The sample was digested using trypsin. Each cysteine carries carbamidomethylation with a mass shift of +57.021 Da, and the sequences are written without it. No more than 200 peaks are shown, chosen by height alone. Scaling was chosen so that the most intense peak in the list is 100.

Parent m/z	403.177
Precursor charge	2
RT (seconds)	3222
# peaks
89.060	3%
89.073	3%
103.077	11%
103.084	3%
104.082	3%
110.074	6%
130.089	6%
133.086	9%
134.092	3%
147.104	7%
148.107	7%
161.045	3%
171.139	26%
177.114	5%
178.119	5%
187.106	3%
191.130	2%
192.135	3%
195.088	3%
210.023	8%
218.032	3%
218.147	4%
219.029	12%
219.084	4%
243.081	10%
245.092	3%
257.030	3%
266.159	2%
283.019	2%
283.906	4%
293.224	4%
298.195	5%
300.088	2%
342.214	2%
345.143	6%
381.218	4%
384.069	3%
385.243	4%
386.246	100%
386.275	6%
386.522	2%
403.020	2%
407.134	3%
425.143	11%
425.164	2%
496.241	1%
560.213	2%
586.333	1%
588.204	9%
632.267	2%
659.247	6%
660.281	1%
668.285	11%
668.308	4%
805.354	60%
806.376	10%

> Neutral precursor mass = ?
It comes to 804.339 Da, via (m/z − 1.00728) × 2.

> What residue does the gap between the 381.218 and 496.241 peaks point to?
The observed gap, 115.023, agrees with the residue mass of aspartate (D), 115.027.

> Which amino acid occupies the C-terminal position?
Lysine, symbol K.

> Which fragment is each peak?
{"110.074": "H immonium", "130.089": "y1-NH3", "195.088": "b2", "218.147": "y2", "381.218": "y3", "407.134": "b4-H2O", "425.143": "b4", "496.241": "y4", "560.213": "a5", "588.204": "b5", "659.247": "b6", "668.285": "y6", "805.354": "parent"}

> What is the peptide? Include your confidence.
* HGDDYAK: confident

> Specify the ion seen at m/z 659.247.
m/z 659.247 is identified as b6, representing the first 6 residues (HGDDYA), charge 1+.

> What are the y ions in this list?
y2, y3, y4 and y6.

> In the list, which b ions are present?
b2, b4, b5 and b6.